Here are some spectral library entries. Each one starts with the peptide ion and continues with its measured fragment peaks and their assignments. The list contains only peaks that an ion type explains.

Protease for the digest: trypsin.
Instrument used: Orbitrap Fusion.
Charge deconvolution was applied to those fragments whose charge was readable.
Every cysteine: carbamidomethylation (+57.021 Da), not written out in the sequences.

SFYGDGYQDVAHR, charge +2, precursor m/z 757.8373
101.071  4 [imm(Q)], 120.081  9 [imm(F)],
136.076  100 [imm(Y)], 175.119  33 [y1],
207.113  91 [a2], 235.108  30 [b2],
312.178  8 [y2], 336.118  10 [internal YGD],
383.214  26 [y3], 482.280  11 [y4],
597.311  16 [y5], 640.783  5 [y11 2+],
725.369  20 [y6], 945.446  33 [y8],
1117.501  29 [y10], 1280.555  23 [y11]
Chance of being right: 99%

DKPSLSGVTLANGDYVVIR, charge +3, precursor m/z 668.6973
136.076  92 [imm(Y)], 175.119  86 [y1],
226.118  51 [b2-H2O], 244.129  32 [b2],
387.273  42 [y3], 486.341  20 [y4],
541.292  27 [b5], 649.399  82 [y5],
685.354  35 [b7], 764.419  27 [y6],
821.447  100 [y7], 867.457  25 [b9-H2O],
885.476  33 [b9], 935.494  97 [y8],
989.509  20 [y9-NH3], 1006.525  49 [y9]
Chance of being right: 99%